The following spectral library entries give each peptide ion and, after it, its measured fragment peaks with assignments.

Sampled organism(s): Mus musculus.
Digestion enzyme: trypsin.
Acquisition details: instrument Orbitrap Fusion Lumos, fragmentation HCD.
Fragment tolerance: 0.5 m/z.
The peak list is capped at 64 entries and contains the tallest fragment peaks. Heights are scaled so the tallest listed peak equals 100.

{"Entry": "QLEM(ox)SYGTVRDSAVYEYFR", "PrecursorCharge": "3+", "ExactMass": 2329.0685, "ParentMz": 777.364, "productMz": [129.11, 136.03, 173.21, 185.16, 186.13, 197.17, 213.15, 214.12, 215.13, 225.12, 242.12, 277.08, 346.22, 353.18, 354.19, 355.15, 371.20, 389.36, 414.32, 465.31, 472.26, 478.26, 481.21, 485.28, 501.22, 518.29, 570.30, 575.18, 588.20, 598.58, 614.39, 653.43, 666.51, 683.48, 688.42, 692.39, 750.24, 771.27, 771.97, 782.07, 821.45, 844.86, 863.59, 864.51, 885.46, 898.09, 907.15, 908.08, 947.62, 948.62, 980.61, 981.56, 1013.20, 1014.56, 1034.73, 1042.24, 1045.08, 1046.07, 1101.60, 1102.75, 1103.69, 1106.86, 1157.59, 1158.71], "rel": [6, 4, 3, 4, 4, 7, 5, 12, 3, 4, 5, 4, 2, 2, 6, 2, 2, 2, 1, 2, 1, 1, 1, 4, 7, 2, 4, 2, 2, 2, 3, 5, 3, 3, 4, 5, 21, 27, 100, 26, 15, 5, 13, 6, 5, 8, 29, 9, 4, 11, 13, 6, 16, 3, 3, 5, 26, 13, 4, 3, 1, 1, 2, 2], "ion": ["", "imm Y", "", "", "", "", "", "a2", "", "b2-17", "b2", "", "", "", "b3-17", "b3-17+i", "b3", "", "", "", "", "", "", "y3", "b4-17", "b4", "", "", "b5-17", "", "y4", "y10^2", "", "", "", "b12^2", "b6-18", "p-18^3", "", "y13^2", "", "", "y14^2", "", "", "", "y15^2", "", "y7", "", "y16^2", "", "", "", "", "", "y17^2", "", "y18^2", "", "", "", "", ""]}
Estimated probability: 0.99